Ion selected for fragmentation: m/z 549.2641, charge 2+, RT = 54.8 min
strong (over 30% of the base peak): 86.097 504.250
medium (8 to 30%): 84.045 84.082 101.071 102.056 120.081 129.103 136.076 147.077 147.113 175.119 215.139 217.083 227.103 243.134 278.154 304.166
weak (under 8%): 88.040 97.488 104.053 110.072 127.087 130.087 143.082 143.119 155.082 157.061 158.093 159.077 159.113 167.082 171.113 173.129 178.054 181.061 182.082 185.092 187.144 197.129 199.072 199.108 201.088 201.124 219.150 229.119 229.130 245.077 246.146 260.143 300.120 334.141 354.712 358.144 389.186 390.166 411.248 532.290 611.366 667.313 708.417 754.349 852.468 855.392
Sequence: IETSYPEMK (99%)
Precursor mass error: +2.4 ppm; Cleavages seen: 6 of 8; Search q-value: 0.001; Order taken from the database: I1-E2, P6-E7
Ion assignments:
* 84.045 = imm. E-H2O
* 84.082 = imm. K-NH3
* 86.097 = imm. L/I
* 102.056 = imm. E
* 104.053 = imm. M
* 129.103 = y1-H2O
* 130.087 = y1-NH3
* 136.076 = imm. Y
* 147.113 = y1
* 199.108 = int(PE-CO)
* 215.139 = a2
* 227.103 = int(PE)
* 243.134 = b2
* 260.143 = y2-H2O
* 278.154 = y2
* 358.144 = int(PEM)
* 389.186 = y3-H2O
* 390.166 = y3-NH3
* 504.250 = y4
* 667.313 = y5
* 754.349 = y6
* 855.392 = y7

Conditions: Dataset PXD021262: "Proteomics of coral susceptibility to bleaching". Recorded for this sample: organism: Montipora capitata; material: coral tissue and skeletal matrix. Cleavage enzyme: trypsin. Which instrument and fragmentation? Q Exactive and HCD.